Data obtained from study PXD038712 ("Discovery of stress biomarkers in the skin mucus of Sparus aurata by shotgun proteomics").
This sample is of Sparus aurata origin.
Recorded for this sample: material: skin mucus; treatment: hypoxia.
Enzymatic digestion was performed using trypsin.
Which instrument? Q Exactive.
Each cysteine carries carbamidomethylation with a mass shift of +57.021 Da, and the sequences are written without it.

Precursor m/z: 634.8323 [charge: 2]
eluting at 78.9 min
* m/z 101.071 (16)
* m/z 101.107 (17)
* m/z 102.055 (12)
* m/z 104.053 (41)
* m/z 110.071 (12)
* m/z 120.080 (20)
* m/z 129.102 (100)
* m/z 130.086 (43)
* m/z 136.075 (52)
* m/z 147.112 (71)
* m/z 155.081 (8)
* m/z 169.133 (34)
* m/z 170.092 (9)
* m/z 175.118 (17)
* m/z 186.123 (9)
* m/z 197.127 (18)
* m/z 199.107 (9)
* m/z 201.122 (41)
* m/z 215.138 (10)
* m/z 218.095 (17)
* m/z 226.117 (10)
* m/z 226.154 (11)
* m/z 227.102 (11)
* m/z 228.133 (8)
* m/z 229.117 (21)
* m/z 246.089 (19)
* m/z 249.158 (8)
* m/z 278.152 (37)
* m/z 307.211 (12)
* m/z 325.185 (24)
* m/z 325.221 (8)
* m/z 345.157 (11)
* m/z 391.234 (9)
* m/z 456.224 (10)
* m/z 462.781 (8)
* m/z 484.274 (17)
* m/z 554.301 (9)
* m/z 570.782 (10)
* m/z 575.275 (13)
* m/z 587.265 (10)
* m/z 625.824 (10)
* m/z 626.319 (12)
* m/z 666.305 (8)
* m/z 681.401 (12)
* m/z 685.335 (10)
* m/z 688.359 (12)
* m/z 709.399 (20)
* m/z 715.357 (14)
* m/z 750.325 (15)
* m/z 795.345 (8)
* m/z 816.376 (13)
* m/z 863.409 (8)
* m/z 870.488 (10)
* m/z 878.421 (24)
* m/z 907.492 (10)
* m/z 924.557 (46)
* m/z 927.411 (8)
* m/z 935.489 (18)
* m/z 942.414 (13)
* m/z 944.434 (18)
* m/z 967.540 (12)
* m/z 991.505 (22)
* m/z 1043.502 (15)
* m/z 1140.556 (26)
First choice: KPVQMMYLMK 99%
Formula: C57H97N13O13S3
Precursor mass error: +0.8 ppm
Intensity explained: 61%
Bonds covered: 9 of 9
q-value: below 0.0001
Protein: Leukocyte elastase inhibitor (SERPINB1, A0A671VW89)
Species: Sparus aurata
Residues whose order the peaks leave open: none
Interpreted peaks: 129.102 (y1-H2O), 147.112 (y1), 136.075 (imm(Y)), 130.086 (y1-NH3), 104.053 (imm(M)), 278.152 (y2), 169.133 (internal PV-CO), 1140.556 (y9), 878.421 (b7), 325.185 (internal PVQ), 991.505 (b8), 197.127 (internal PV), 944.434 (y7), 101.107 (a1), 101.071 (imm(Q)), 750.325 (internal PVQMMY), 1043.502 (y8), 715.357 (b6), 816.376 (y6), 626.319 (precursor-NH3 2+), 307.211 (b3-H2O), 226.154 (b2), 570.782 (y9 2+), 456.224 (internal PVQM), 685.335 (y5), 587.265 (internal PVQMM), 625.824 (precursor-H2O 2+), 391.234 (y3), 554.301 (y4), 325.221 (b3), 927.411 (y7-NH3), 228.133 (internal VQ)